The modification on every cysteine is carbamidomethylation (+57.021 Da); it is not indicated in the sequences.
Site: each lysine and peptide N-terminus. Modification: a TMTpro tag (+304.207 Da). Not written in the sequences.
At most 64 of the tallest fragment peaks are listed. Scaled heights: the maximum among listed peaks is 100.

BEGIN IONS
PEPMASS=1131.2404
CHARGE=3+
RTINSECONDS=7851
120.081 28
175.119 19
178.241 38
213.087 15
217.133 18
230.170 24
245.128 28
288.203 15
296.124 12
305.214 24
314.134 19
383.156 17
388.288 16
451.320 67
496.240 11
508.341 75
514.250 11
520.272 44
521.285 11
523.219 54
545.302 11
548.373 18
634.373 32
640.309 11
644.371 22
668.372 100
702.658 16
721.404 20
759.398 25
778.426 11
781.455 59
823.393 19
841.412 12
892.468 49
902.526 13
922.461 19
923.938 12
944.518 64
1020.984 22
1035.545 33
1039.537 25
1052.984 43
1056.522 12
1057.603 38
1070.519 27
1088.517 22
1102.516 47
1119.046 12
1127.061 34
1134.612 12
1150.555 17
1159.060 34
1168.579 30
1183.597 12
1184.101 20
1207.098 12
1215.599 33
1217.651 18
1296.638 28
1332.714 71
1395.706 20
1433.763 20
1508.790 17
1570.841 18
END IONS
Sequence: SELSGNFEQVIVGM(ox)M(ox)TPTVLYDVQELR - 99%
Modified residues: oxidation on M14 and oxidation on M15 | Explained intensity: 32% | Backbone bonds with an ion: 20 of 26 | Species: Homo sapiens
Peak identities: {"immonium F": 120.081, "y1": 175.119, "y2": 288.203, "cleaved tag": 305.214, "b2": 521.285, "y4": 545.302, "b3": 634.373, "y5": 644.371, "b4": 721.404, "y6": 759.398, "b5": 778.426, "b6": 892.468, "y7": 922.461, "y8": 1035.545, "b7": 1039.537, "y9": 1134.612, "b8": 1168.579, "y10-H2O": 1217.651, "b9": 1296.638, "y11": 1332.714, "b10": 1395.706, "y12": 1433.763, "b11": 1508.790}

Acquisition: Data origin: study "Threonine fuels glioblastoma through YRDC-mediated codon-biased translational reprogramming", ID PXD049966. Source organism: Homo sapiens. Proteins were proteolysed with trypsin. Acquisition: HCD on Orbitrap Fusion Lumos.